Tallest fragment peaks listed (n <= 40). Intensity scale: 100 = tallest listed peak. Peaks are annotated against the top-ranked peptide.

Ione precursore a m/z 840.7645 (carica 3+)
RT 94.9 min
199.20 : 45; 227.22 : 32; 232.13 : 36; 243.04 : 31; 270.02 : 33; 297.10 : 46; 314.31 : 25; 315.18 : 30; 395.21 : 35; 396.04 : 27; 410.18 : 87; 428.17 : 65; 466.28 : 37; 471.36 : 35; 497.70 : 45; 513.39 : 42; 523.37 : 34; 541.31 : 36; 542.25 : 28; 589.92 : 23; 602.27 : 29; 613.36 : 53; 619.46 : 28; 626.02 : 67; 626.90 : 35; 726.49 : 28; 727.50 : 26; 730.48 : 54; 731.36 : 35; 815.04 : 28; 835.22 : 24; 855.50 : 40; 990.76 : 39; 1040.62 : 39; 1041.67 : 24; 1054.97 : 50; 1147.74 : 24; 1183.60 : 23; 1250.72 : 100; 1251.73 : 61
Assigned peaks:
1250.72 y11
626.02 y11^2
1251.73 y11+i
613.36 y5
199.20 a2
855.50 y7
1040.62 y9
990.76 y17^2
466.28 y4
541.31 b6
232.13 y2
395.21 y3
523.37 b6-18
227.22 b2
726.49 y6
314.31 b3
1147.74 y21^2
835.22 parent-18^3
1041.67 y9+i
Best candidate: LISAGVPMNQMQPLGQELFAYGR
Confidence: 99%
Modified residues: none
Formula: C112H178N30O32S2
Precursor error: +2.1 ppm
Matched intensity: 49%
Cleavages seen: 11 of 22
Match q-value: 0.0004
Order not shown by the fragments: A4-V6, P7-Q12, P13-L14, G15-Q16, G22-R23

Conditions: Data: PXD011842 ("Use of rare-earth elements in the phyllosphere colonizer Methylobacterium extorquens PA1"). Species sampled: Methylorubrum extorquens PA1. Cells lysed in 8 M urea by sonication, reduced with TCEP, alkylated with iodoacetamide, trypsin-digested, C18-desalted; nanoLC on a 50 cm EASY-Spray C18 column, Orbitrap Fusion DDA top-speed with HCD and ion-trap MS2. Sample details: strain: PA1; material: bacterial cells. Cleaved with trypsin. MS instrument: Orbitrap Fusion | fragmentation: HCD. The fragment scans are low resolution (about ±0.5 m/z).